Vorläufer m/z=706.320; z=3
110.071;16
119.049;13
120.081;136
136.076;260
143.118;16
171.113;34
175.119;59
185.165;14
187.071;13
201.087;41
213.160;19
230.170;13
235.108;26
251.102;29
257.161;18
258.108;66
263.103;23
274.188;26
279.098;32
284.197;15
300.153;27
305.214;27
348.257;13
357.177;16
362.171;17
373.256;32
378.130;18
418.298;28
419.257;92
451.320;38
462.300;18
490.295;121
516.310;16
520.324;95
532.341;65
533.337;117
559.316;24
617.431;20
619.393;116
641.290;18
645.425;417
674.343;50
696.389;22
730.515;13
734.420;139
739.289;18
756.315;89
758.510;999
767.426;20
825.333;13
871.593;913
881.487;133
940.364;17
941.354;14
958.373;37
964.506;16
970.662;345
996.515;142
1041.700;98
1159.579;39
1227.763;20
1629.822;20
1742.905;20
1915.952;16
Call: [+304.2071]-NAC[+47.9847]DSDYDFDVFVVR [0.90]
Modifications: a TMTpro tag on the N-terminus and trioxidation on C3; Chemical formula: C85[13C]7H134N20[15N]2O33S; Calculated monoisotopic mass: 2115.9380 Da; Matched intensity: 31%; Protein match: NADH dehydrogenase [ubiquinone] flavoprotein 1, mitochondrial (Ndufv1, A0A8I6ALF5); Residues: 185-199; Measured neutral mass: 2115.938 Da
Assignments:
136.076 imm. Y
996.515 y8
734.420 y6
120.081 imm. F
881.487 y7
490.295 b2
619.393 y5
520.324 y4
419.257 b1
756.315 b4
175.119 y1
1159.579 y9
958.373 b6
373.256 y3
305.214 whole tag
274.188 y2
739.289 b4-NH3
378.130 internal DFD
462.300 a2
641.290 b3
257.161 y2-NH3
362.171 internal FDV
940.364 b6-H2O
941.354 b6-NH3
825.333 b5-H2O

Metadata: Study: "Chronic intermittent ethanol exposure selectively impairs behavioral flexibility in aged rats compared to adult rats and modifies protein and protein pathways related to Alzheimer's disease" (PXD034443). Taxonomy: Rattus norvegicus. Recorded for this sample: material: hippocampus; time: young adult (8 weeks old at start); tmt mix: ethanol gavage and water gavage rats; fraction: 13. The proteins had been digested by trypsin. Instrument: Q Exactive HF.